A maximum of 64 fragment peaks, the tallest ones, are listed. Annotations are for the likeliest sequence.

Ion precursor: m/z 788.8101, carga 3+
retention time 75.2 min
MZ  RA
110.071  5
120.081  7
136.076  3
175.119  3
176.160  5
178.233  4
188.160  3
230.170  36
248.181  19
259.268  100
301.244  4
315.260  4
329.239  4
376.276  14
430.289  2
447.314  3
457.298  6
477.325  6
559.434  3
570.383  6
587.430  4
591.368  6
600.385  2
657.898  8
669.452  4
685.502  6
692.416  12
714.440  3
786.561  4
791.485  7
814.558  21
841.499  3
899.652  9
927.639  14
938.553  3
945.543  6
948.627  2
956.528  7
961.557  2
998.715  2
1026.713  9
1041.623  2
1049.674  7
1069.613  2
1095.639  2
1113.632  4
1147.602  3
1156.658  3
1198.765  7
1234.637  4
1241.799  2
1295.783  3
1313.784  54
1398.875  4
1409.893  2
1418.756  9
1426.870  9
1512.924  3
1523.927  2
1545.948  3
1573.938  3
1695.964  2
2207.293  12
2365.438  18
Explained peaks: 120.081: imm. F; 230.170: cleaved tag; 376.276: y1; 477.325: y2; 559.434: a1; 587.430: b1; 591.368: y3; 692.416: y4; 786.561: a3; 791.485: y5; 814.558: b3; 899.652: a4; 927.639: b4; 938.553: y6; 998.715: a5; 1026.713: b5; 1198.765: b7; 1295.783: b8-H2O; 1313.784: b8; 1398.875: a9; 1426.870: b9; 1545.948: a10; 1573.938: b10
Top candidate: (tmt)-K(tmt)VQLVGDDLFVTNTK(tmt), probability 90%
Calculated mass: 2363.4033 Da | Error: +2.2 ppm | Share of listed intensity explained: 45%

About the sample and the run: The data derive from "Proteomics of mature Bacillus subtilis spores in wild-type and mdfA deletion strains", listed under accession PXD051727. The biological material was derived from Bacillus subtilis PY79. Experimental condition: strain: PY79; material: mature spores; extract: high pH reversed-phase peptide fraction; fraction: 6. Cleavage enzyme: trypsin. The mass spectrometer used for acquisition was Orbitrap Fusion.